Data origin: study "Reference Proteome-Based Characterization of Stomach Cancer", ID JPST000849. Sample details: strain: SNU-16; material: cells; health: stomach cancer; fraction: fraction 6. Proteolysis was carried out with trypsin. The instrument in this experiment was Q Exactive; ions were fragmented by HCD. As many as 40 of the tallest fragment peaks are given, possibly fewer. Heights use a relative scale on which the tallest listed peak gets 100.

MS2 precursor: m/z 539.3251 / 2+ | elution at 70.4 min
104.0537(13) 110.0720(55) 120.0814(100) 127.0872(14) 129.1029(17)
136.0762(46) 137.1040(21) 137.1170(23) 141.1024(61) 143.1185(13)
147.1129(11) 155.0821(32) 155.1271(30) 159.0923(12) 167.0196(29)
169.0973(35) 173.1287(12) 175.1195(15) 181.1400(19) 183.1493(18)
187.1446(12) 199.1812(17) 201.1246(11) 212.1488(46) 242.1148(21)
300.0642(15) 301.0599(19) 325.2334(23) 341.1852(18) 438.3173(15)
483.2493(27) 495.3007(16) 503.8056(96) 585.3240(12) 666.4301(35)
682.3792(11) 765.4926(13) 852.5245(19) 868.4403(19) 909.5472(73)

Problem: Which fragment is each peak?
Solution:
ion	m/z
y1	155.1271
y2	212.1488
y3	325.2334
y4	438.3173
y6	666.4301
y7	765.4926
y8	852.5245
y9	909.5472
y10(2+)	503.8056
b2	169.0973
y1-H2O	137.1170
a2	141.1024
int(PG-CO)	127.0872
int(PG)	155.0821
int(PGS)	242.1148
int(PGSV)	341.1852

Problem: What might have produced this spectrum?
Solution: APGSVVELLGK[+8.0142]
Conf.: 0.99

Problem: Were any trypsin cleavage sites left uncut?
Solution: No.

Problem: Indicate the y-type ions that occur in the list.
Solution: y1, y2, y3, y4, y6, y7, y8, y9 and y10.

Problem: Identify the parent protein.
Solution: Phenylalanine--tRNA ligase, mitochondrial (FARS2, O95363), residues 46 to 56.